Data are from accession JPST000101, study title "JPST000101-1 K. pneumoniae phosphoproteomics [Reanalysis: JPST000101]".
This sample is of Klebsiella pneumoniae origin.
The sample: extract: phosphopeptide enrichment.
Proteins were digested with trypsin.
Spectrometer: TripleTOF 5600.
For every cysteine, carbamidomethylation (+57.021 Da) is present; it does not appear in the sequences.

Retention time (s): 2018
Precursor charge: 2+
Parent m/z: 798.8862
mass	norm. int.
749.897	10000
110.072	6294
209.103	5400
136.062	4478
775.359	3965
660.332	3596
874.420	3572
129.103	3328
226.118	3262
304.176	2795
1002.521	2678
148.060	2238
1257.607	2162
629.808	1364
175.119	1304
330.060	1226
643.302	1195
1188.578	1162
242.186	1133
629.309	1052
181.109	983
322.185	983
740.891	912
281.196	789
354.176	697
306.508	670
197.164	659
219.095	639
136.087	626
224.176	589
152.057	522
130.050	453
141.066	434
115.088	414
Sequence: KIS(+79.97)ADKVDQEVER (99%)
Modifications: phosphorylation on S3
Molecular formula: C63H110N19O27P
Calculated mass: 1595.7556 Da
Mass error: +1.4 ppm
Backbone bonds with an ion: 7 of 12
Observed mass: 1595.758 Da
Annotated peaks: {"175.119": "y1", "660.332": "y5", "775.359": "y6", "874.420": "y7", "1002.521": "y8", "1188.578": "y10", "242.186": "b2", "643.302": "y5-NH3", "1257.607": "y11-H3PO4", "629.309": "y11-H3PO4^2+", "224.176": "b2-H2O", "749.897": "precursor-H3PO4^2+", "629.808": "y11-H3PO4^2+ M+1"}